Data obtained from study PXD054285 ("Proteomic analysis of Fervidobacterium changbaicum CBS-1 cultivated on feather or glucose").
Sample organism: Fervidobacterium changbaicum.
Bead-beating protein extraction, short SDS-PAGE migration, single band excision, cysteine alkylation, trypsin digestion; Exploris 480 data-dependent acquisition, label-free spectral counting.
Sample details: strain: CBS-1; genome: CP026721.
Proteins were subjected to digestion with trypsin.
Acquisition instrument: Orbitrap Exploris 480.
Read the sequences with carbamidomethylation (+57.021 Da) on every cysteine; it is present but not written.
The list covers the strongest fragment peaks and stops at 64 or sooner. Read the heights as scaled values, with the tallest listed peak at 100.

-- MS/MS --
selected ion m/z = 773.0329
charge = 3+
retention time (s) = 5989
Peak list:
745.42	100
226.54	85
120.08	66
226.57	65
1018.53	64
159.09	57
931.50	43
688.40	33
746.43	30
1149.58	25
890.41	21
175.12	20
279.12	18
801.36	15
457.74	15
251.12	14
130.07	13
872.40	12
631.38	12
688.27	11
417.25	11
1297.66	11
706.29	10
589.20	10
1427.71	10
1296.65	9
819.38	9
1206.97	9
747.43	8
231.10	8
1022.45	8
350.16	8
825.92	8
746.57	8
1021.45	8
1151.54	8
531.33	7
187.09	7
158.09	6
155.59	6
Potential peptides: {"ETSSSDVIAMFMSWGGTLIER": "99%"}
Mods: none
Elemental formula: C100H157N25O34S2
Precursor error: +0.1 ppm
Intensity explained: 69%
Bonds covered: 13 of 20
Source protein: Peptide ABC transporter substrate-binding protein (CBS1_06675, A0ABX5QSF3)
Taxon: Fervidobacterium changbaicum
Order taken from the database: E1-T2, S3-V7, T17-L18, I19-E20
Labelled peaks:
120.08,imm(F)
158.09,y1-NH3+
159.09,imm(W)
175.12,y1+
231.10,b2+
251.12,internal MF-CO
279.12,internal MF
417.25,y3+
457.74,y8-NH3++
589.20,b6-H2O+
631.38,y5+
688.27,b7-H2O+
688.40,y6+
706.29,b7+
745.42,y7+
801.36,b8-H2O+
819.38,b8+
872.40,b9-H2O+
890.41,b9+
931.50,y8+
1018.53,y9+
1021.45,b10+
1022.45,b10+ 13C
1149.58,y10+
1296.65,y11+
1297.66,y11+ 13C